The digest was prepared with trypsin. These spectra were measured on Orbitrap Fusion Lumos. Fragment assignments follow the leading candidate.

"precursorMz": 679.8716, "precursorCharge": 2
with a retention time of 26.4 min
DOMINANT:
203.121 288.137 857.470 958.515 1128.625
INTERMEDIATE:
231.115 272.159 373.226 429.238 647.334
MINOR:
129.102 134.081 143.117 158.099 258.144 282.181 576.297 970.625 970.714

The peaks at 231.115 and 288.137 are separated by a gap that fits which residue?
gap=57.022; residue=glycine (G); residue mass=57.021

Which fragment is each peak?
y5+ = 576.30; y6+ = 647.33; y8+ = 857.47; y8++ = 429.24; y9+ = 958.52; y11+ = 1128.63; b2+ = 231.12; b3+ = 288.14; y1-H2O+ = 129.10; y2-NH3+ = 258.14; a2+ = 203.12; int. GIT = 272.16; int. PLA = 282.18

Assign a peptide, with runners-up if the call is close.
{"MVGITPLASDVQK": "near certain"}